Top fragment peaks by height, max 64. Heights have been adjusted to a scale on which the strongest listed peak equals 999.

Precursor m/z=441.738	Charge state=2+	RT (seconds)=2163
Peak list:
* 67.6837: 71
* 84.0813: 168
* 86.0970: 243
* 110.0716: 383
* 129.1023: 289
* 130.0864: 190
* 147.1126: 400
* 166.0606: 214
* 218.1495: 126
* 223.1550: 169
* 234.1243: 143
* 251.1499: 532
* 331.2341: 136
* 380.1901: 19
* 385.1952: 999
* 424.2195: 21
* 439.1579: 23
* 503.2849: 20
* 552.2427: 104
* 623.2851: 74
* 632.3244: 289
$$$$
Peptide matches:
#1 LHEGDLAK 99%
Modified residues: none
Chemical formula: C38H63N11O13
Theoretical neutral mass: 881.4607 Da
Intensity explained: 89%
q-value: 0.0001
Source protein: Imelysin-like domain-containing protein (PP_0909, Q88PE1)
Location: 333-340
Taxon: Pseudomonas putida
Explained peaks: 147.1126 y1; 218.1495 y2; 331.2341 y3; 503.2849 y5; 632.3244 y6; 385.1952 y7++; 251.1499 b2; 380.1901 b3; 552.2427 b5; 129.1023 y1-H2O; 130.0864 y1-NH3; 223.1550 a2; 439.1579 internal HEGD; 84.0813 immonium K-NH3; 86.0970 immonium L/I; 110.0716 immonium H

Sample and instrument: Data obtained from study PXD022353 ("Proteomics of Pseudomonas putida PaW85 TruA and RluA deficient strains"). Species of origin: Pseudomonas putida KT2440. Conditions of this sample: strain: PaW85 (KT2440 isogenic); material: whole cells; genotype: wild type; medium: M9 glucose + casamino acids; time: mid-log phase. Digestion: trypsin. Recorded on LTQ Orbitrap XL.